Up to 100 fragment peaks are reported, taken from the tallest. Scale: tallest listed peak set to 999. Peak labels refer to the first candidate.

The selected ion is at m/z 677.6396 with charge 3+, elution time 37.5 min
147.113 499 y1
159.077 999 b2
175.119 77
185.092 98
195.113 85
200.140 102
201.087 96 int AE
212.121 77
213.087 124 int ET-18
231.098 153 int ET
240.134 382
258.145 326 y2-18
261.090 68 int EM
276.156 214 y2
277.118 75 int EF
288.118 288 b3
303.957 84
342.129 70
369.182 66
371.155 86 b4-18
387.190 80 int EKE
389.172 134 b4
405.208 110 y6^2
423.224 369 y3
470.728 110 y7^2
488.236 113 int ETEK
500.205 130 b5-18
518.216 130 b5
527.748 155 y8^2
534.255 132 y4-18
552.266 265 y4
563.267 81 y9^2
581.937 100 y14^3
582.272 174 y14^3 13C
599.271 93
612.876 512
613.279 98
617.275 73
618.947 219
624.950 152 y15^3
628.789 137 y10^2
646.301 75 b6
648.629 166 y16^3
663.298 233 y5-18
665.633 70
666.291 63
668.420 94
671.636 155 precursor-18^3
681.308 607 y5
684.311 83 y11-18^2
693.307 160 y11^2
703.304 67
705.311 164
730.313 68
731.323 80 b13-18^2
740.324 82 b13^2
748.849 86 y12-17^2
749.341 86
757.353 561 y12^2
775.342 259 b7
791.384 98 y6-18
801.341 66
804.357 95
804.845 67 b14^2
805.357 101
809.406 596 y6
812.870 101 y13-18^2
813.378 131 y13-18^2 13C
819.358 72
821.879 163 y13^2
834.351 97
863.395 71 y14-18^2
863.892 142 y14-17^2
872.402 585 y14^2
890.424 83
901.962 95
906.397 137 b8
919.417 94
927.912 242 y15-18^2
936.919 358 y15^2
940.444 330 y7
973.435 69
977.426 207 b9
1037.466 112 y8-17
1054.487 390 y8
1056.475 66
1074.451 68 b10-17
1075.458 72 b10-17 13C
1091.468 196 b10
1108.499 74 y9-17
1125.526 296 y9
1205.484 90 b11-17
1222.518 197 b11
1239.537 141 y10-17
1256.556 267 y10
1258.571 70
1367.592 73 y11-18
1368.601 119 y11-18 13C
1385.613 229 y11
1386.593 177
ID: SAETEKEMANMKEEFEK
Estimated probability: 99%
PTMs: none | Molecular formula: C84H135N21O33S2 | Monoisotopic mass: 2029.8973 Da | Bond coverage: 16 of 16 | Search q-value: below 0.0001 | Protein match: Myosin-1 (Myh1, Q5SX40) | Protein positions: 849-865 | Residues the ladder does not order: none

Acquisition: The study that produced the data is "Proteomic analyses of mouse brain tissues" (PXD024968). Organism: Mus musculus. Digestion of the proteins employed trypsin. The instrument in this experiment was Q Exactive HF; ions were fragmented by HCD.